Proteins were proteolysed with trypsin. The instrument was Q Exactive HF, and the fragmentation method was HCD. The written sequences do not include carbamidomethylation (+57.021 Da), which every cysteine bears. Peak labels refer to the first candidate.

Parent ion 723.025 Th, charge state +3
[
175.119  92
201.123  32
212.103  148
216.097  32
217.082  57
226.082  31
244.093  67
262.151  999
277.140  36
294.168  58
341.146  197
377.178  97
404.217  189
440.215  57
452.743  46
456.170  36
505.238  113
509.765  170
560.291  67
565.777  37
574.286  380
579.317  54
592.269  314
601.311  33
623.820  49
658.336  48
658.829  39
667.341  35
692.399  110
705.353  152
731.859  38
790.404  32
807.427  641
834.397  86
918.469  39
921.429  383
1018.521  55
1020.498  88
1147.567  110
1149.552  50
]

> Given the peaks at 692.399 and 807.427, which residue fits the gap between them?
The residue matching the gap of 115.028 is aspartate (D), residue mass 115.027.

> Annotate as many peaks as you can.
175.119 -> y1, 262.151 -> y2, 377.178 -> y3, 505.238 -> y5, 592.269 -> y6, 705.353 -> y7, 834.397 -> y8, 921.429 -> y9, 1020.498 -> y10, 294.168 -> b2, 579.317 -> b4, 692.399 -> b5, 807.427 -> b6, 404.217 -> b6^2+, 452.743 -> b7^2+, 1018.521 -> b8, 509.765 -> b8^2+, 1147.567 -> b9, 574.286 -> b9^2+, 623.820 -> b10^2+, 667.341 -> b11^2+, 731.859 -> b12^2+, 216.097 -> y4-NH3^2+, 277.140 -> b2-NH3, 790.404 -> b6-NH3, 565.777 -> b9-NH3^2+, 658.336 -> b11-H2O^2+, 658.829 -> b11-NH3^2+, 201.123 -> internal IS, 212.103 -> internal PN, 217.082 -> internal SE, 226.082 -> internal NE-H2O, 244.093 -> internal NE, 341.146 -> internal PNE, 440.215 -> internal LDPN, 456.170 -> internal DPNE

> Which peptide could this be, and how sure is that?
HRVWLDPNEVSEISGAN(+0.98)SR [0.99]

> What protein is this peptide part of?
Large ribosomal subunit protein eL19 (rpl-19, O02639, Caenorhabditis elegans), residues 20 to 38.